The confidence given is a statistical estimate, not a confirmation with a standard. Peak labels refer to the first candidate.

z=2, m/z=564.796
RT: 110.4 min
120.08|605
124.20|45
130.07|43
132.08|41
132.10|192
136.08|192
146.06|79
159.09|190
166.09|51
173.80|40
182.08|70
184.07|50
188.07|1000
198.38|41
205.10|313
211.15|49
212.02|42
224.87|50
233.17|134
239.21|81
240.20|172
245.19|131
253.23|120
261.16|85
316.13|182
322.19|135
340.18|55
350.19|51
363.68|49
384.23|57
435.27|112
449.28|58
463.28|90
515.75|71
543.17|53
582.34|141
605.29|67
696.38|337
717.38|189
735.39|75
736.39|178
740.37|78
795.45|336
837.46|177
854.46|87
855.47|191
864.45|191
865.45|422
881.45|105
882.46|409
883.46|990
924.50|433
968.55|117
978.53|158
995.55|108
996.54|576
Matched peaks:
imm F	120.08
b8	924.50
b6	696.38
b7	795.45
y1	205.10
imm W	159.09
y2-H2O	316.13
b5	582.34
b3	322.19
b4	435.27
b6-NH3^2	340.18
Candidate: IAHLFNVEW (0.99)
Modified residues: none
Molecular formula: C55H77N13O13
Monoisotopic mass: 1127.5764 Da
Cleavages seen: 6 of 8
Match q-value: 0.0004
Organism: Homo sapiens
Neutral mass: 1127.577 Da
Order not fixed by the main ion series: I1-H3

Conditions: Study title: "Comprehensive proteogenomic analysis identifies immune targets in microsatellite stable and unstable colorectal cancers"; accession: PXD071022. Biological source: Homo sapiens. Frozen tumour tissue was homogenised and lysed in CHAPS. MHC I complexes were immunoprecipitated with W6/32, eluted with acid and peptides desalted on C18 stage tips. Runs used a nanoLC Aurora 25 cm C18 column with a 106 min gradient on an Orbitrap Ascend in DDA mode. Which protease was used? None; the peptides were measured undigested. Spectra from Orbitrap Ascend.